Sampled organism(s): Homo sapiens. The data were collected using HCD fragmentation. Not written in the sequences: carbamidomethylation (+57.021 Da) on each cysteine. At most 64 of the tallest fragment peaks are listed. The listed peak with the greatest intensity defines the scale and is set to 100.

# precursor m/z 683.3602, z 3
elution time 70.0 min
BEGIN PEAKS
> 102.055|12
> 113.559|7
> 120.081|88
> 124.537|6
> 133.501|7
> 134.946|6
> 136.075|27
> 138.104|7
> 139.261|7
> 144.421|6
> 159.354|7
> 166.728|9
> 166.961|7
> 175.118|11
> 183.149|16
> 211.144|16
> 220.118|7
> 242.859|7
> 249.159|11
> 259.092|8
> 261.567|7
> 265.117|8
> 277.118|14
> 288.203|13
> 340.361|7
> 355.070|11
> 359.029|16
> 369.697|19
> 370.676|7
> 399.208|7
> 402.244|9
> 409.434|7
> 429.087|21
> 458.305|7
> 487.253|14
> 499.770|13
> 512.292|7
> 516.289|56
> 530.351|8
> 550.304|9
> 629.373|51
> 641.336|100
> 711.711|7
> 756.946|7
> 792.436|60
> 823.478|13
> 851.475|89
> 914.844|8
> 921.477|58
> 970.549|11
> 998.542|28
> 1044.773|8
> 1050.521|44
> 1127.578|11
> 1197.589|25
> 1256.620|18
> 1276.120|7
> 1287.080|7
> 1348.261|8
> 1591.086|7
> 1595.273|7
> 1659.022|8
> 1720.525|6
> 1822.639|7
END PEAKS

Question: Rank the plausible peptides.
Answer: RQNLEPLFEQ(deam)YINNLR (confidence 99%)

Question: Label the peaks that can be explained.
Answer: b5 (641.336) | b7 (851.475) | Imm-F (120.081) | y6 (792.436) | y7 (921.477) | y4 (516.289) | y5 (629.373) | y8 (1050.521) | b8 (998.542) | Imm-Y (136.075) | y9 (1197.589) | b6++ (369.697) | b10 (1256.620) | PL-CO internal (183.149) | PL internal (211.144) | EPLF internal (487.253) | FE internal (277.118) | b8++ (499.770) | a7 (823.478) | y2 (288.203) | Imm-E (102.055) | a8 (970.549) | y1 (175.118) | b9 (1127.578) | y3 (402.244) | EQ(deam) internal (259.092) | b3 (399.208) | b4 (512.292)

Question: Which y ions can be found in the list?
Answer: y1, y2, y3, y4, y5, y6, y7, y8 and y9.

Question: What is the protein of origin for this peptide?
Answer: Keratin, type II cytoskeletal 5 (KRT5, P13647), residues 212 to 227; the same sequence is also encoded elsewhere (other genes: 3).

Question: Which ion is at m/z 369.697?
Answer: You are looking at b6++ at m/z 369.697, which corresponds to the first 6 residues (RQNLEP), charge 2+.

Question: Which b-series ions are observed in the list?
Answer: b3, b4, b5, b6, b7, b8, b9 and b10.